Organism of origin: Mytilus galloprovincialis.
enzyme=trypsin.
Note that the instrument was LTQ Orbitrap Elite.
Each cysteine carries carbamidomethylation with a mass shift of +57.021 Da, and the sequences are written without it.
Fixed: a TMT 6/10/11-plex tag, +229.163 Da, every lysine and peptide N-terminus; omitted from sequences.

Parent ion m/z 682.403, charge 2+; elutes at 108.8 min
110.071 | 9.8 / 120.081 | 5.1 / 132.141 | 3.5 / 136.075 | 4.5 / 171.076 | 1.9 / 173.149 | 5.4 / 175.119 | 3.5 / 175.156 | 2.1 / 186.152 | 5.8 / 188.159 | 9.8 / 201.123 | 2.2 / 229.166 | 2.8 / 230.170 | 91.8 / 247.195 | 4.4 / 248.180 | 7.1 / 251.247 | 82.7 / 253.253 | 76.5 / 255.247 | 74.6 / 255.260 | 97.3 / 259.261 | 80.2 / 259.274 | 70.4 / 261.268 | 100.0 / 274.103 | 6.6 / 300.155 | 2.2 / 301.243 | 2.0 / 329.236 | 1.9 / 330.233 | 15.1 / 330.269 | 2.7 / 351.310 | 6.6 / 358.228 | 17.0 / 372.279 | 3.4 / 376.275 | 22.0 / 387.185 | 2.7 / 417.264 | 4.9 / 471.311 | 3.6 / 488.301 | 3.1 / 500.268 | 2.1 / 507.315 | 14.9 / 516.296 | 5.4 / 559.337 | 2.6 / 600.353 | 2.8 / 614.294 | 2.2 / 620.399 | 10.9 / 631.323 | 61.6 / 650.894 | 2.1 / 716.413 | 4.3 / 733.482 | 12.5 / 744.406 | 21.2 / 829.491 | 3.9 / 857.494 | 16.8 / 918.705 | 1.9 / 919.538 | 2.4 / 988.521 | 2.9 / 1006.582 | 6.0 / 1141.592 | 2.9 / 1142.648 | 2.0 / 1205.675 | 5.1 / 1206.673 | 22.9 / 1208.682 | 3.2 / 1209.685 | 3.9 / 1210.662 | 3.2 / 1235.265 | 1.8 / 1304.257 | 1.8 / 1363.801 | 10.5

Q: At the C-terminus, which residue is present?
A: Lysine, K.

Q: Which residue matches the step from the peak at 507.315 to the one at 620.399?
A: The gap amounts to 113.084; the matching residue is leucine or isoleucine (L/I) at residue mass 113.084.

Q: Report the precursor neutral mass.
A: It comes to 1362.791 Da, via (m/z − 1.00728) × 2.

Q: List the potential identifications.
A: QSADLLMK (99%)

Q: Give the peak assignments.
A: whole tag (230.170), int. SAD (274.103), int. ADL (300.155), a1 (330.233), b1 (358.228), y1 (376.275), int. SADL (387.185), a2 (417.264), a3 (488.301), y2 (507.315), b3 (516.296), b4-NH3 (614.294), y3 (620.399), b4 (631.323), a5 (716.413), y4 (733.482), b5 (744.406), a6 (829.491), b6 (857.494), y6 (919.538), y7 (1006.582), prec (1363.801)

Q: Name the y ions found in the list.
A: y1, y2, y3, y4, y6 and y7.

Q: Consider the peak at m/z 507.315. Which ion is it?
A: What appears at m/z 507.315 is y2, namely the last 2 residues (MK), charge 1+.